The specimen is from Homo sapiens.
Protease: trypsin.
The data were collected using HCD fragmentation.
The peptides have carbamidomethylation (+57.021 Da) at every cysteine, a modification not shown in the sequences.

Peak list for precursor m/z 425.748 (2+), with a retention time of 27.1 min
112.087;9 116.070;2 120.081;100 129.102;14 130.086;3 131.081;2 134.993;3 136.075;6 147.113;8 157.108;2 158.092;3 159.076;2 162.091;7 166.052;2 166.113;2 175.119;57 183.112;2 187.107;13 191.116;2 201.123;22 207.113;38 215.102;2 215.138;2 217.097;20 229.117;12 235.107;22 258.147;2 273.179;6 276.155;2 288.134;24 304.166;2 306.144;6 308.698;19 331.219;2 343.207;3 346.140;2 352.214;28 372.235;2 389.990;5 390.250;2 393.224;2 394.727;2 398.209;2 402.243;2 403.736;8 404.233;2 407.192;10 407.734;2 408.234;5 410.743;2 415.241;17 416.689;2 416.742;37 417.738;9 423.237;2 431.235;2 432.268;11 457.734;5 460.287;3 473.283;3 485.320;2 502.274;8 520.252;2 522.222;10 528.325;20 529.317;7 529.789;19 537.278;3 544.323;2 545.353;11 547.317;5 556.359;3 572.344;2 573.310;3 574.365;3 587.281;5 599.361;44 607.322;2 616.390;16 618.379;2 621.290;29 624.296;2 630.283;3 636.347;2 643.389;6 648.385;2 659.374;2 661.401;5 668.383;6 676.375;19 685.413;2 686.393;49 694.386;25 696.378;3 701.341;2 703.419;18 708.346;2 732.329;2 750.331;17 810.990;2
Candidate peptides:
1. FSALTRR: near certain
Modifications: none
Elemental formula: C37H63N13O10
Cleavages seen: 6 of 6
From protein: Pleckstrin homology domain-containing family F member 1 (PLEKHF1, Q96S99)
Measured neutral mass: 849.481 Da
Labelled peaks: immonium R-NH3 at 112.087, immonium F at 120.081, SA-CO internal at 131.081, y1-H2O at 157.108, y1-NH3 at 158.092, SA internal at 159.076, y1 at 175.119, a2 at 207.113, LT internal at 215.138, b2-H2O at 217.097, b2 at 235.107, y4 2+ at 273.179, b3-H2O at 288.134, b3 at 306.144, y5 2+ at 308.698, y2 at 331.219, y6-H2O 2+ at 343.207, y6 2+ at 352.214, y3-NH3 at 415.241, precursor-H2O 2+ at 416.742, y3 at 432.268, y4-NH3 at 528.325, y4 at 545.353, y5-NH3 at 599.361, y5 at 616.390, a6 at 648.385, b6 at 676.375, y6-H2O at 685.413, y6-NH3 at 686.393, y6 at 703.419